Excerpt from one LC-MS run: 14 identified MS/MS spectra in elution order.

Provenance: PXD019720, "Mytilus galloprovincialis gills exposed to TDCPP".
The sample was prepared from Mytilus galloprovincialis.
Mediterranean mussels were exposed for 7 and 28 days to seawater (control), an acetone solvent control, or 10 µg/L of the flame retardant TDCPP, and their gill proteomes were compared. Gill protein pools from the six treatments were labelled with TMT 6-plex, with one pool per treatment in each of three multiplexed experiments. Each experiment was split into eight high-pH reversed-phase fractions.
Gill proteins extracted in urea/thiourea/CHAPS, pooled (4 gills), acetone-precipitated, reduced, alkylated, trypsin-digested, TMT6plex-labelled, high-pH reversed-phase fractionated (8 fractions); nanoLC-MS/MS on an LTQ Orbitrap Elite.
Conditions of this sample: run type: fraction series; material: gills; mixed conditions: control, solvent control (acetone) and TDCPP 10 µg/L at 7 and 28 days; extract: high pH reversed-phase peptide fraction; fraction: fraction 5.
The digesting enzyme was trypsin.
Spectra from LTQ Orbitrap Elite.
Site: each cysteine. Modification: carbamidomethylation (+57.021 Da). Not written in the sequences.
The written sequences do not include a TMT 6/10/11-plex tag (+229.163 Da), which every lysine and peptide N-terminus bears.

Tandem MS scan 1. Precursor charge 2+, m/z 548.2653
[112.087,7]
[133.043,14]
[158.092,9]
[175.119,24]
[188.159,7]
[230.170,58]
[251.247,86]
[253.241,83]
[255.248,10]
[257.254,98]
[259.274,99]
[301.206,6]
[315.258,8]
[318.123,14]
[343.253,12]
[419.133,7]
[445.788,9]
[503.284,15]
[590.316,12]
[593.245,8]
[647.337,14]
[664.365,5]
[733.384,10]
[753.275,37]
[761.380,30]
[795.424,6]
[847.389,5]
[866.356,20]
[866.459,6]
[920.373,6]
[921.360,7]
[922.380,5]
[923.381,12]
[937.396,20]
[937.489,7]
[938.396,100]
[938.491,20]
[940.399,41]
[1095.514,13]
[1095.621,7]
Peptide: LCSGNCR
Est. probability: 99%
Peak assignments: imm R-NH3 112.087, imm C(cam) 133.043, y1-NH3+ 158.092, y1+ 175.119, intact tag 230.170, a1+ 315.258, y2-NH3+ 318.123, b1+ 343.253, b2+ 503.284, b3+ 590.316, y5+ 593.245, b4+ 647.337, a5+ 733.384, y6+ 753.275, b5+ 761.380, precursor+ 1095.514

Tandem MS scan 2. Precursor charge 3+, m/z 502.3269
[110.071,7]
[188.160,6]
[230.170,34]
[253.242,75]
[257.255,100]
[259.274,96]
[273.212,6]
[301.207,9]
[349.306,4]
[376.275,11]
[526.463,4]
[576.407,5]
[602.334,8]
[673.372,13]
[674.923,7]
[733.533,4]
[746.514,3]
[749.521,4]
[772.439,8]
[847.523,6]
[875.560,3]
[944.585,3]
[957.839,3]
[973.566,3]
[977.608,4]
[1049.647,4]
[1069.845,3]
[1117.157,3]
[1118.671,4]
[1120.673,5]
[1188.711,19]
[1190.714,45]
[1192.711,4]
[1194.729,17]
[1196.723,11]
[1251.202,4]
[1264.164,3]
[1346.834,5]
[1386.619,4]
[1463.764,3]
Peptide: AATEAVKK
Est. probability: 90%
Peak assignments: intact tag 230.170, a1+ 273.212, b1+ 301.207, y1+ 376.275, b4+ 602.334, b5+ 673.372, y2+ 733.533, b6+ 772.439

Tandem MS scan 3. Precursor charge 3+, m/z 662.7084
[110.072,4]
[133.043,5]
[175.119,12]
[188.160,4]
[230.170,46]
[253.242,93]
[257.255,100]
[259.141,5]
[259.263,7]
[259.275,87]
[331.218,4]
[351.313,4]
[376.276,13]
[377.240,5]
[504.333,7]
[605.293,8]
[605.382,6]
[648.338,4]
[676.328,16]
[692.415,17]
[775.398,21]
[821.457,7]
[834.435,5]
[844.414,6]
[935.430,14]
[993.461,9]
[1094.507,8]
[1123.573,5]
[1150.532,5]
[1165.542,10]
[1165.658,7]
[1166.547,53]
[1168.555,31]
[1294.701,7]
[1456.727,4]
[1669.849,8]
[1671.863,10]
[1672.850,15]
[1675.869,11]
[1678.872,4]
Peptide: FKESSQESTQK
Est. probability: 90%
Peak assignments: intact tag 230.170, y1+ 376.276, b1+ 377.240, y2+ 504.333, y3+ 605.382, y4+ 692.415, y5+ 821.457, y8+ 1123.573, b6+ 1165.658, b7+ 1294.701
Further peaks fit a co-eluting peptide: TCNAVCITR (2+), giving y1+ 175.119, b3+ 605.293, b4+ 676.328, b5+ 775.398, b6+ 935.430, y8+ 993.461

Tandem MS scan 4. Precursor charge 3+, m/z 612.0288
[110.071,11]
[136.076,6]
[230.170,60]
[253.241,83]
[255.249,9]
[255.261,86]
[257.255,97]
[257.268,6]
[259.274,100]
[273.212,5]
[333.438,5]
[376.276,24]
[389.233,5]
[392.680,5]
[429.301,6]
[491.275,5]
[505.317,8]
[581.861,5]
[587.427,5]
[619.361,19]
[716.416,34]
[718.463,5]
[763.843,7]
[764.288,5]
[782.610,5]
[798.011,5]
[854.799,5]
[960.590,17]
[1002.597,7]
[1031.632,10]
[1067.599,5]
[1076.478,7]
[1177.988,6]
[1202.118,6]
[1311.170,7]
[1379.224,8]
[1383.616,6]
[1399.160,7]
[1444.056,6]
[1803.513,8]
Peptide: KMIEASPNEK
Est. probability: 99%
Peak assignments: intact tag 230.170, y1+ 376.276, y2+ 505.317, b1+ 587.427, y3+ 619.361, y4+ 716.416, b2+ 718.463, b4+ 960.590, b5+ 1031.632

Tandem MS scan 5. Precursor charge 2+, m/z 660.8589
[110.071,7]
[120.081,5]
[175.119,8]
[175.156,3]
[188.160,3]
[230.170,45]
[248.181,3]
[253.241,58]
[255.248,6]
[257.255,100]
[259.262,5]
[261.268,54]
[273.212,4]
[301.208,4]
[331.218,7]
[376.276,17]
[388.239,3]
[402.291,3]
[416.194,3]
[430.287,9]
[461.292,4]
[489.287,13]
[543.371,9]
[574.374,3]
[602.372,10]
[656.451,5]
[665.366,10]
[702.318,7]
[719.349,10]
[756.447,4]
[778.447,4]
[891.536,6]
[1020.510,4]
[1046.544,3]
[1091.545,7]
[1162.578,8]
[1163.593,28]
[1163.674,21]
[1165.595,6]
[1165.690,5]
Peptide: ASTIPGFNER
Est. probability: 90%
Peak assignments: imm F 120.081, y1+ 175.119, intact tag 230.170, a1+ 273.212, b1+ 301.208, b2+ 388.239, a3+ 461.292, b3+ 489.287, a4+ 574.374, b4+ 602.372, y6-NH3+ 702.318, y6+ 719.349, b6+ 756.447, y9+ 1020.510

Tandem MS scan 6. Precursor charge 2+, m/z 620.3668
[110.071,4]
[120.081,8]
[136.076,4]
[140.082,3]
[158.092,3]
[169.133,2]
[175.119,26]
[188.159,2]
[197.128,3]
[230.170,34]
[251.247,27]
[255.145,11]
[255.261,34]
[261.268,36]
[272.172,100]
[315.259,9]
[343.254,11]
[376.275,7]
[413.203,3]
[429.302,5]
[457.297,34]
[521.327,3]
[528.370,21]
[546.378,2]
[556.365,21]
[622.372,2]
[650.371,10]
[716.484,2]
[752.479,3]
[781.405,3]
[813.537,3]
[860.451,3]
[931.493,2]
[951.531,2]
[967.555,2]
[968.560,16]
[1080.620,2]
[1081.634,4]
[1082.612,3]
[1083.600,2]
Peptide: LNVPVTDPR
Est. probability: 99%
Peak assignments: y1-NH3+ 158.092, internal-VP-CO 169.133, y1+ 175.119, internal-VP 197.128, intact tag 230.170, y2-NH3+ 255.145, y2+ 272.172, a1+ 315.259, b1+ 343.254, internal-PVTD 413.203, a2+ 429.302, b2+ 457.297, a3+ 528.370, b3+ 556.365, b5+ 752.479, b7-NH3+ 951.531, b7+ 968.560

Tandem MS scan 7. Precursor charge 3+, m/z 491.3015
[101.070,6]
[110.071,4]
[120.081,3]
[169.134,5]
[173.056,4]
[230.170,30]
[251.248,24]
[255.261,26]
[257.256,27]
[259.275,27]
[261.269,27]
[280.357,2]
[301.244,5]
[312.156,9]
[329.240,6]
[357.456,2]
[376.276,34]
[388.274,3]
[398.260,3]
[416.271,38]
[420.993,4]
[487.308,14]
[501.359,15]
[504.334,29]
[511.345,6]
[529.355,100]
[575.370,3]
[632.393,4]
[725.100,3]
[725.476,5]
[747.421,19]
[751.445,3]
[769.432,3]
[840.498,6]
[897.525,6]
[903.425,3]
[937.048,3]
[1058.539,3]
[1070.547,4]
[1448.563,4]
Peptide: VSLPVDGAQK
Est. probability: 99%
Peak assignments: imm Q 101.070, internal-DG 173.056, intact tag 230.170, a1+ 301.244, internal-PVD 312.156, b1+ 329.240, y1+ 376.276, a2+ 388.274, b2-H2O+ 398.260, b2+ 416.271, y2-NH3+ 487.308, a3+ 501.359, y2+ 504.334, b3-H2O+ 511.345, b3+ 529.355, y3+ 575.370, y4+ 632.393, b5+ 725.476, y5+ 747.421, b6+ 840.498, b7+ 897.525

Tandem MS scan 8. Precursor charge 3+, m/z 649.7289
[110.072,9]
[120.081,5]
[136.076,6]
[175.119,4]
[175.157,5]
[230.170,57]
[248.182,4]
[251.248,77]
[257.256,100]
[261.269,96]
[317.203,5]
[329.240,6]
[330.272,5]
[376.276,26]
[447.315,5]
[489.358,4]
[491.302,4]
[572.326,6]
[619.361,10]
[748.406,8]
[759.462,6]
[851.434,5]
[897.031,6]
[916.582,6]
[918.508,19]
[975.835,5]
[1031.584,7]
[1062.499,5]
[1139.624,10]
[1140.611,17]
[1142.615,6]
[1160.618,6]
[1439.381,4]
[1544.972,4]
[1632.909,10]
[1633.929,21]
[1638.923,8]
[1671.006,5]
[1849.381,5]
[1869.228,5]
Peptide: SLKEIGLEQDK
Est. probability: 99%
Peak assignments: intact tag 230.170, b1+ 317.203, y1+ 376.276, y2+ 491.302, y3+ 619.361, y4+ 748.406, y9++ 759.462, b4+ 916.582, y6+ 918.508, y7+ 1031.584, y8-H2O+ 1142.615, y8+ 1160.618

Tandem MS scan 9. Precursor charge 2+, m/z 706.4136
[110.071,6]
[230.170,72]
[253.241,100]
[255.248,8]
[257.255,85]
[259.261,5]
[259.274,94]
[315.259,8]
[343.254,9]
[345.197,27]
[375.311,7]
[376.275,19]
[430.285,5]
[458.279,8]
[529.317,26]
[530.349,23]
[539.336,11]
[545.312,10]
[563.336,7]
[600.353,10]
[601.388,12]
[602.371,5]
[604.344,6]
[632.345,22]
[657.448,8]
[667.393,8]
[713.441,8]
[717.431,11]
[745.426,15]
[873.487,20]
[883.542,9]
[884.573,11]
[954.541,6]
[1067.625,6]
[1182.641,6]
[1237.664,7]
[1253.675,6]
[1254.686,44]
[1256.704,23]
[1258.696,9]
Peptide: DLSSLQYK
Est. probability: 99%
Peak assignments: intact tag 230.170, b1+ 345.197, y1+ 376.275, a2+ 430.285, b2+ 458.279, y2+ 539.336, b3+ 545.312, a4+ 604.344, b4+ 632.345, y3+ 667.393, a5+ 717.431, b5+ 745.426, b6+ 873.487, y6+ 954.541, y7+ 1067.625

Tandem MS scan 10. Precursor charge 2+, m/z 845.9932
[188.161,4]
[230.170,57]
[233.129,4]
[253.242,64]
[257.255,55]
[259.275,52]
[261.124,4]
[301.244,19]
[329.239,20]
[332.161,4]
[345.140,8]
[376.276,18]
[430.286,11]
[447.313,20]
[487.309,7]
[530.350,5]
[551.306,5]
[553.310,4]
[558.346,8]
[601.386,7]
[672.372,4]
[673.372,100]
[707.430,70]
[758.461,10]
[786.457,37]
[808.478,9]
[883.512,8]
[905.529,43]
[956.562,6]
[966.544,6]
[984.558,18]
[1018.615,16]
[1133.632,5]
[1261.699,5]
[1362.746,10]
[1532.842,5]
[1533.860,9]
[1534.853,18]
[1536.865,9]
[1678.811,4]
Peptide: VTGADLPTPYAK
Est. probability: 99%
Peak assignments: intact tag 230.170, internal-PY-CO 233.129, internal-PY 261.124, a1+ 301.244, b1+ 329.239, internal-PYA 332.161, internal-TGAD 345.140, y1+ 376.276, b2+ 430.286, y2+ 447.313, b3+ 487.309, a4+ 530.350, b4+ 558.346, b5+ 673.372, y4+ 707.430, a6+ 758.461, b6+ 786.457, y5+ 808.478, b7+ 883.512, y6+ 905.529, a8+ 956.562, b8-H2O+ 966.544, b8+ 984.558, y7+ 1018.615, y8+ 1133.632, y10+ 1261.699, y11+ 1362.746

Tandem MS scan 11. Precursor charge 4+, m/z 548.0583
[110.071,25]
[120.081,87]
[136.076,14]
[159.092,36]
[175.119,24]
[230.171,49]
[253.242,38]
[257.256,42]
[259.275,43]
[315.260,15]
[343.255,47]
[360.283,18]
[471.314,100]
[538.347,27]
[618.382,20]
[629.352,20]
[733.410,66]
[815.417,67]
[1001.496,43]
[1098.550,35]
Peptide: IQFDPAYKDDLHIR
Est. probability: 90%
Peak assignments: imm H 110.071, imm F 120.081, imm Y 136.076, y1+ 175.119, intact tag 230.171, a1+ 315.260, b1+ 343.255, b2+ 471.314, y4+ 538.347, b3+ 618.382, b4+ 733.410

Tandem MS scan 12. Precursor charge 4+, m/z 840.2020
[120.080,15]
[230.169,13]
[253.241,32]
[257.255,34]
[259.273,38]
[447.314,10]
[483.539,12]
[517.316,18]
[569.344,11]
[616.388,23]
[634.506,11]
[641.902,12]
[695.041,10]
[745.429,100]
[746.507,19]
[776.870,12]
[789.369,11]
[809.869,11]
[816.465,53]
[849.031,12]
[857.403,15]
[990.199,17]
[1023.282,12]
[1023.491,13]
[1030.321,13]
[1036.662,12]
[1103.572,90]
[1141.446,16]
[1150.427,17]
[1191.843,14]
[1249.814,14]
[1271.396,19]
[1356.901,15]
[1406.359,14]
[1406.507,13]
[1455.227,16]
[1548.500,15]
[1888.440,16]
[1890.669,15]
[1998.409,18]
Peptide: SISVEAATDIFM[+15.9949]GLDDNKDDKITR
Est. probability: 90%
Peak assignments: imm F 120.080, intact tag 230.169, b3+ 517.316, b4+ 616.388, b5+ 745.429, y4+ 746.507, b6+ 816.465, b9+ 1103.572

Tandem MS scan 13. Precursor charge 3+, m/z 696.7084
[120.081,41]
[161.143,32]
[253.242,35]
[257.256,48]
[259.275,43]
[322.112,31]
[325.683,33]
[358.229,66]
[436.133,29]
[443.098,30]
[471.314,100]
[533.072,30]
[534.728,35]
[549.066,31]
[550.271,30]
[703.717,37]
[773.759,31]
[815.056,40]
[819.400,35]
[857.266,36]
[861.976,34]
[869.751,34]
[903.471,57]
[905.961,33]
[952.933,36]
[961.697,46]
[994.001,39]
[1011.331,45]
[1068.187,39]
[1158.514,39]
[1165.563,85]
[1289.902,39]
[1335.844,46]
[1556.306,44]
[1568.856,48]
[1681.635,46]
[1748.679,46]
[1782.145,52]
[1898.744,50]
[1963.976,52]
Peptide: QLPINGADFENVCILR
Est. probability: 90%
Peak assignments: imm F 120.081, b1+ 358.229, b2+ 471.314, y7+ 903.471, y9+ 1165.563

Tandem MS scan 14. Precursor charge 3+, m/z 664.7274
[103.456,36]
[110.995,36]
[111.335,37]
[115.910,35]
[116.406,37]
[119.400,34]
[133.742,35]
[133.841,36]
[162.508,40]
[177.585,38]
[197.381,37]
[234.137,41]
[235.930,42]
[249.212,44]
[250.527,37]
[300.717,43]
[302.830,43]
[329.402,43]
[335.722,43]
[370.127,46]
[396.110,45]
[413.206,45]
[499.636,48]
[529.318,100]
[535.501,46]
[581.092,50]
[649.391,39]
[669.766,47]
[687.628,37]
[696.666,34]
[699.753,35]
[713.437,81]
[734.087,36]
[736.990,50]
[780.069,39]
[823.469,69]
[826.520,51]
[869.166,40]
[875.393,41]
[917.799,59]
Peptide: AVELALEITPNGPVALR
Est. probability: 90%
Peak assignments: b3+ 529.318, b5+ 713.437, y8+ 823.469, b6+ 826.520